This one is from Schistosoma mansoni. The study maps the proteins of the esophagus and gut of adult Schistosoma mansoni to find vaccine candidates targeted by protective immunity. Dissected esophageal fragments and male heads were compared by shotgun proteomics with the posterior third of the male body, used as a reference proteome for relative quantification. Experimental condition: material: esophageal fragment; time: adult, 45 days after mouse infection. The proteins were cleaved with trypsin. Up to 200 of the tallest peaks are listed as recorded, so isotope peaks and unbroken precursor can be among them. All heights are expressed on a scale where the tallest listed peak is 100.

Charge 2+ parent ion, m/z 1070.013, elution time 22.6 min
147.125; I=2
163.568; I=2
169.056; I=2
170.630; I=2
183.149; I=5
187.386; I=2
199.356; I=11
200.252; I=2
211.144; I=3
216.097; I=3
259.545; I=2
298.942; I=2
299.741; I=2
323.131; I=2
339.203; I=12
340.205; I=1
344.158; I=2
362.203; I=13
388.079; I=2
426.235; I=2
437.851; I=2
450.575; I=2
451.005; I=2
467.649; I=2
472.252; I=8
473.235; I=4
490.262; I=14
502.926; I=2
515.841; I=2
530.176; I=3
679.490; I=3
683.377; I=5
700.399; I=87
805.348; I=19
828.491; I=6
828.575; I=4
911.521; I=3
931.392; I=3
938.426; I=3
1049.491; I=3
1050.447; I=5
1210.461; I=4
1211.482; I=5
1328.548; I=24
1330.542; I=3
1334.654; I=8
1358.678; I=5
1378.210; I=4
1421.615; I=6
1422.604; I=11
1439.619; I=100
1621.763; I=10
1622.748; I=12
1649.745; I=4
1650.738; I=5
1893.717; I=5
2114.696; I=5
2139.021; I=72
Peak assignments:
362.203,y3 +SQK
490.262,y4 +Q
700.399,y6 +PI
828.491,y7 +K
1334.654,y12
805.348,b6
1050.447,b9 +GST
1439.619,b12 +C[Carbamidomethyl]TK
1649.745,b14 +PI
472.252,y4-H2O
473.235,y4-NH3
683.377,y6-NH3
911.521,y8-H2O
931.392,b8-H2O
1421.615,b12-H2O
1422.604,b12-NH3
1621.763,a14
2139.021,precursor
183.149,internal PI-CO
211.144,internal PI
216.097,internal QS
339.203,internal PIQ
344.158,internal QSQ
426.235,internal PIQS
340.205,internal PIQ isotope
1650.738,b14 isotope
Peptide: EFDRQEGSTC[Carbamidomethyl]TKPIQSQK
Assignment confidence: probable, 90%
Calculated mass: 2138.0062 Da
Share of listed intensity explained: 77%
Cleavages seen: 6 of 17
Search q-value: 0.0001